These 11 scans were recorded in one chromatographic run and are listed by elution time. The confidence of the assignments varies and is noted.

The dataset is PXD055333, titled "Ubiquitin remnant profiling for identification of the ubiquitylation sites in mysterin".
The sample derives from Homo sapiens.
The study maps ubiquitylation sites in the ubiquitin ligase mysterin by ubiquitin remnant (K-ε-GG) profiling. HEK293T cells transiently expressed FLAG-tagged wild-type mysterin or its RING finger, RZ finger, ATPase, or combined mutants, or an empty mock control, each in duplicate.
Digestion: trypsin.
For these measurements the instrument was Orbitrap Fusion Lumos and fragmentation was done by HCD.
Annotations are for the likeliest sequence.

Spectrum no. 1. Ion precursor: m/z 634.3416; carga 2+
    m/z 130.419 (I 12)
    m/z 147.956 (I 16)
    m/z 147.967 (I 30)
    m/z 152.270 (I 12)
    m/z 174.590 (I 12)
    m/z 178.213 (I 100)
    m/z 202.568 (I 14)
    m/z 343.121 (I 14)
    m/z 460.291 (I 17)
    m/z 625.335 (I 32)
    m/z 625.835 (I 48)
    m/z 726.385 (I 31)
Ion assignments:
| m/z | ion |
|---|---|
| 460.29 | y_4 |
| 625.34 | precursor-H2O++ |
| 625.84 | precursor-NH3++ |
| 726.39 | y_6 |
Ranked matches:
#1 EGK[+114.0429]LEHTLAR (tentative, 60%)
#2 something else (tentative, 40%)

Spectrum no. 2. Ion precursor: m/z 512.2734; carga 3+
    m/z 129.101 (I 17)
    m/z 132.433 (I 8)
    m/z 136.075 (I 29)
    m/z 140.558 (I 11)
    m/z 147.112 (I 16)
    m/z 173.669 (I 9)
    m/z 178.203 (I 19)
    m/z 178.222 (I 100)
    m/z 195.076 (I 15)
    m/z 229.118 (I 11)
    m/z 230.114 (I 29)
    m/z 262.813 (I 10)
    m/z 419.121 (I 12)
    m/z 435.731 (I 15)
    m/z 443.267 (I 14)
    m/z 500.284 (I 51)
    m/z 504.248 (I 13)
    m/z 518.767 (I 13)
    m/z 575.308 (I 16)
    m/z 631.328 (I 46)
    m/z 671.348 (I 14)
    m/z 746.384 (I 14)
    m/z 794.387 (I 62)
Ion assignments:
| m/z | ion |
|---|---|
| 129.10 | y_1-H2O |
| 136.08 | Imm-Y |
| 147.11 | y_1 |
| 230.11 | b_2 |
| 443.27 | y_5 |
| 500.28 | y_6 |
| 518.77 | y_9++ |
| 575.31 | y_10++ |
| 631.33 | y_7 |
| 794.39 | y_8 |
Ranked matches:
#1 TQGVIK[+114.0429]YMGPAGAK (firm, 99%)
PTMs: a diglycine remnant of ubiquitin on K6; Error: +0.7 ppm; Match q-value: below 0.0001

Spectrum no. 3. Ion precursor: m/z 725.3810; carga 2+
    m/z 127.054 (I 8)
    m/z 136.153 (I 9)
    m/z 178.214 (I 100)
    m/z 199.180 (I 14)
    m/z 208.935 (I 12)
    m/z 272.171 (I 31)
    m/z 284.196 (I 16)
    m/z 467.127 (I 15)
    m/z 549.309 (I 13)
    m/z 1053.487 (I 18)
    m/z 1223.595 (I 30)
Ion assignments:
| m/z | ion |
|---|---|
| 199.18 | a_2 |
| 284.20 | b_3 |
| 1053.49 | y_7 |
| 1223.60 | y_9 |
Ranked matches:
#1 LLGITK[+114.0429]EC[+57.0215]VM[+15.9949]R (good, 90%)
PTMs: a diglycine remnant of ubiquitin on K6, carbamidomethylation on C8 and oxidation on M10; Error: -0.4 ppm; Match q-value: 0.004

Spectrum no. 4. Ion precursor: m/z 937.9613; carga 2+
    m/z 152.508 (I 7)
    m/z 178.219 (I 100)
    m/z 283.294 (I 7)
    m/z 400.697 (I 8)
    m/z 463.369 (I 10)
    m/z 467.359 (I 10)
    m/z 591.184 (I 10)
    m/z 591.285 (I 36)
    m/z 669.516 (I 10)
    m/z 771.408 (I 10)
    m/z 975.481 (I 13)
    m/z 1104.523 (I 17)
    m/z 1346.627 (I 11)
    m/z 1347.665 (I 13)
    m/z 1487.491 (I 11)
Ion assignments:
| m/z | ion |
|---|---|
| 591.29 | y_5 |
| 771.41 | b_6 |
| 975.48 | y_9 |
| 1104.52 | y_10 |
Ranked matches:
#1 TGQELK[+114.0429]EAALEPSMEK (tentative, 60%)
#2 something else (tentative, 40%)

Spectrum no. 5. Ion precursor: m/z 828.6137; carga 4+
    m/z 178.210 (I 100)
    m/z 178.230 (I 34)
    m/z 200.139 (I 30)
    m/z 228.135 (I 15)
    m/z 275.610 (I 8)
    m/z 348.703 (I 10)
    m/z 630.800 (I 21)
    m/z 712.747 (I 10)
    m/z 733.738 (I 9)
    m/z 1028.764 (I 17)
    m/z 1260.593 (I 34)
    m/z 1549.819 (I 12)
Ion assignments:
| m/z | ion |
|---|---|
| 200.14 | a_2 |
| 228.14 | b_2 |
| 630.80 | y_11++ |
| 1028.76 | y_26+++ |
| 1260.59 | y_11 |
Ranked matches:
#1 NIC[+57.0215]EGGEEMDNK[+114.0429]FGVEQPEGDEDLTKEK (tentative, 60%)
#2 something else (tentative, 40%)

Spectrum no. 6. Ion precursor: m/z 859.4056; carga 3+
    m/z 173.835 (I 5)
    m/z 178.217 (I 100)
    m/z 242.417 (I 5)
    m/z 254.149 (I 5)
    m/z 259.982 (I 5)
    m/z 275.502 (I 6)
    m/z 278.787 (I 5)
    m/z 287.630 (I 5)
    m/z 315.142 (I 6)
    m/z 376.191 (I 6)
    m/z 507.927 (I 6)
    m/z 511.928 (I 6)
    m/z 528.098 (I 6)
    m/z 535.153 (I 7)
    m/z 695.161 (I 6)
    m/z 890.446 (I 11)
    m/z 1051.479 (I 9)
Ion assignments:
| m/z | ion |
|---|---|
| 376.19 | b_3 |
| 890.45 | y_7 |
| 1051.48 | y_17++ |
Ranked matches:
#1 FIDVPTLC[+57.0215]EM[+15.9949]LSYTPSSSK[+114.0429]DR (tentative, 60%)
#2 something else (tentative, 40%)

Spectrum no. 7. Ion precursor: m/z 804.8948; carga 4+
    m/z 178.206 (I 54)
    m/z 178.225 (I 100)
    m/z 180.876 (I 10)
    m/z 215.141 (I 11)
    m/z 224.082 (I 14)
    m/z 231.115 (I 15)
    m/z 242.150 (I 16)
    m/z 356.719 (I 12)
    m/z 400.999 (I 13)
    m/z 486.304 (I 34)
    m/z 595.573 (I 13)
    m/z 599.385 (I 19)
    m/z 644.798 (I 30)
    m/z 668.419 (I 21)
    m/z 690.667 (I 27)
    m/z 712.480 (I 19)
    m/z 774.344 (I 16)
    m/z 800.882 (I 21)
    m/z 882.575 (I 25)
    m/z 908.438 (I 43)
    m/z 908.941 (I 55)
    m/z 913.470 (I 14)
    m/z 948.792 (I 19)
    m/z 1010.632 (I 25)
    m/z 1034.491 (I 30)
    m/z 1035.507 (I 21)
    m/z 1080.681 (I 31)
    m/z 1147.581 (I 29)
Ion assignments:
| m/z | ion |
|---|---|
| 644.80 | b_10++ |
| 690.67 | b_17+++ |
| 800.88 | y_14-NH3++ |
| 908.44 | y_16++ |
| 908.94 | y_16++ isotope |
| 1034.49 | y_9 |
| 1035.51 | b_17++ |
| 1147.58 | y_10 |
Ranked matches:
#1 K[+114.0429]MDEYVASLHLPTFDAHLTELTDEQAK (tentative, 60%)
#2 something else (tentative, 40%)

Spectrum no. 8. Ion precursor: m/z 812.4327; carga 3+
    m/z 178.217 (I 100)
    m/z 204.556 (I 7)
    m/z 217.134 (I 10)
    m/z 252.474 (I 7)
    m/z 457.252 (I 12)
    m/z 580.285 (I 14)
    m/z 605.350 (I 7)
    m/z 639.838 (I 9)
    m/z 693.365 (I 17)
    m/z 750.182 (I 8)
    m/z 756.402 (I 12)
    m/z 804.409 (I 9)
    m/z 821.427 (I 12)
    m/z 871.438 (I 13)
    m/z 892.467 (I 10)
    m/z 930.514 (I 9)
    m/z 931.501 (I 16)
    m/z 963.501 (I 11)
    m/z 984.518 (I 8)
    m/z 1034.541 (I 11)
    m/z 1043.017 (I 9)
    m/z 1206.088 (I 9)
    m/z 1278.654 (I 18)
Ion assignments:
| m/z | ion |
|---|---|
| 580.29 | y_5 |
| 639.84 | y_12++ |
| 693.37 | y_6 |
| 804.41 | y_7-NH3 |
| 821.43 | y_7 |
| 892.47 | y_8 |
| 963.50 | y_9 |
| 1034.54 | y_10 |
| 1278.65 | y_12 |
Ranked matches:
#1 LLEFNQGK[+114.0429]LPFAAAQIGNSFR (good, 90%)
PTMs: a diglycine remnant of ubiquitin on K8; Error: +0.2 ppm; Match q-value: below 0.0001

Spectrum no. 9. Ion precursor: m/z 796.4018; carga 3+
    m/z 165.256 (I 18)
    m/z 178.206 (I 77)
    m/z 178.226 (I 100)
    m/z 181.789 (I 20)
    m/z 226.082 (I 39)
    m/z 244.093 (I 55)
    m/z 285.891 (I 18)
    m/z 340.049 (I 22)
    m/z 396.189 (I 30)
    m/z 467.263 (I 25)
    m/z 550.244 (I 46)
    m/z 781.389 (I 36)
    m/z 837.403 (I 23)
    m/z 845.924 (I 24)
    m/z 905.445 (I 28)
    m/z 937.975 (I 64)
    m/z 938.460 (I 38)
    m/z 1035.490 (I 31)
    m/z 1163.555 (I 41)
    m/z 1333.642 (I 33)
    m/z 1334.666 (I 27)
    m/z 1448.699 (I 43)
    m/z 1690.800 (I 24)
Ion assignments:
| m/z | ion |
|---|---|
| 226.08 | b_2-H2O |
| 244.09 | b_2 |
| 396.19 | b_4-H2O |
| 550.24 | y_4 |
| 781.39 | y_12++ |
| 837.40 | y_13-NH3++ |
| 845.92 | y_13++ |
| 905.45 | y_6 |
| 937.98 | y_15++ |
| 1163.56 | y_8 |
| 1333.64 | y_10 |
| 1448.70 | y_11 |
| 1690.80 | y_13 |
Ranked matches:
#1 ENLGVALEIDGLEEK[+114.0429]LSQC[+57.0215]R (good, 90%)
PTMs: a diglycine remnant of ubiquitin on K15 and carbamidomethylation on C19; Error: +1.6 ppm; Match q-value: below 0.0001

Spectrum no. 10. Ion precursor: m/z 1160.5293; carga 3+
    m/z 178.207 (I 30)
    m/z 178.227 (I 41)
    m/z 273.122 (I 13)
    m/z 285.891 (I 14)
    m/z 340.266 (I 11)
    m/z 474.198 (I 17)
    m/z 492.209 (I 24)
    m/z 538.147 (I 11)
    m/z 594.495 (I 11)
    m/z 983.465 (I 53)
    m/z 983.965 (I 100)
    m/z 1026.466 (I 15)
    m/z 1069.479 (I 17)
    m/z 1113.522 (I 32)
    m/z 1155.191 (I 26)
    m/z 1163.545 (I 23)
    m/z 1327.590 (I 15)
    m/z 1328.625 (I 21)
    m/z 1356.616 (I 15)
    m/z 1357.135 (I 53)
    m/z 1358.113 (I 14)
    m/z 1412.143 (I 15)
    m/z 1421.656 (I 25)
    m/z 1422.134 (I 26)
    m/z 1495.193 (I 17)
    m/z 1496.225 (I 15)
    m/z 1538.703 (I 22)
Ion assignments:
| m/z | ion |
|---|---|
| 273.12 | b_2-H2O |
| 474.20 | b_4-H2O |
| 492.21 | b_4 |
| 983.47 | y_16++ |
| 983.97 | y_16++ isotope |
| 1069.48 | y_8 |
| 1163.55 | y_19++ |
| 1327.59 | y_10 |
| 1356.62 | y_22++ |
| 1412.14 | y_23-H2O++ |
Ranked matches:
#1 [+42.0106]-TFNSFEGSK[+114.0429]TC[+57.0215]VPADINKEEEFVEEFNR (tentative, 60%)
#2 something else (tentative, 40%)

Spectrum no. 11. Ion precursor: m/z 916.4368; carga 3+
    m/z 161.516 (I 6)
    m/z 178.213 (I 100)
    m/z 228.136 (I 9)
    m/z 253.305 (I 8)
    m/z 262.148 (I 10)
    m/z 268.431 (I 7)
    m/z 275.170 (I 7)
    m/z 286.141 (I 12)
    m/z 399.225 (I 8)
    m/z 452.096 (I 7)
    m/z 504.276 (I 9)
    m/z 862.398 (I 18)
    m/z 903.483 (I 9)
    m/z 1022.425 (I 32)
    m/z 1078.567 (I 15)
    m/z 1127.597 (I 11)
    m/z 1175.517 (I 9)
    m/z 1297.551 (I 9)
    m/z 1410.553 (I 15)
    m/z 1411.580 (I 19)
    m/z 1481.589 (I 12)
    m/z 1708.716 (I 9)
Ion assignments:
| m/z | ion |
|---|---|
| 262.15 | y_2 |
| 286.14 | b_3 |
| 399.23 | b_4 |
| 504.28 | y_4 |
| 862.40 | y_7 |
| 1022.43 | y_8 |
| 1410.55 | y_11 |
| 1481.59 | y_12 |
| 1708.72 | y_14 |
Ranked matches:
#1 GDILGEK[+114.0429]LVNLADC[+57.0215]LC[+57.0215]NEDLESR (good, 90%)
PTMs: a diglycine remnant of ubiquitin on K7, carbamidomethylation on C14 and carbamidomethylation on C16; Error: -0.6 ppm; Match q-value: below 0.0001